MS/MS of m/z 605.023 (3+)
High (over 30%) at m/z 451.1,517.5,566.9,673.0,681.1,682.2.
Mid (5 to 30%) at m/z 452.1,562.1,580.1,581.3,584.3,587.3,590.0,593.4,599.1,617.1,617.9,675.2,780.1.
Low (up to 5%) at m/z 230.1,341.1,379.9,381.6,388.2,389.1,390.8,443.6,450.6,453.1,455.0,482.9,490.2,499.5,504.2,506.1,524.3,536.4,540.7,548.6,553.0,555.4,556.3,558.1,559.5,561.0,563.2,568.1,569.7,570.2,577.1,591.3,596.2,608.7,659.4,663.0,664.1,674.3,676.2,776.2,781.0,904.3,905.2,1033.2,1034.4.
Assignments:
451.1  y1
580.1  y2
681.1  y3
455.0  y5^2
675.2  b4
776.2  b5
904.3  b6
1033.2  b7
517.5  b7^2
566.9  b8^2
682.2  b10^2
617.1  b9^2 or y8-H2O^2
599.1  prec-H2O^3
452.1  y1 M+1
581.3  y2 M+1
676.2  b4 M+1
905.2  b6 M+1
First choice: [+304.2071]-VSAITQEVTEK[+304.2071], 99%
Modifications: a TMTpro tag on the N-terminus and a TMTpro tag on K11
Theoretical neutral mass: 1812.0490 Da
Bond coverage: 7 of 10
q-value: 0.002
Measured neutral mass: 1812.047 Da
Specificity: one end was not made by the enzyme

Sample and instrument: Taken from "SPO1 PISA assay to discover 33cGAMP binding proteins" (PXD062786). The sample derives from Bacillus phage SPO1. Recorded for this sample: material: phage-infected cell lysate; extract: soluble protein after heat treatment (PISA); multiplexed conditions: buffer control, 3′3′-cGAMP 200 µM, 3′3′-cGG 200 µM; heat gradient 48–58 °C. Proteolytic enzyme: trypsin. Instrument: Orbitrap Eclipse, CID. Fragments were measured at unit resolution, so match them within 0.5 m/z.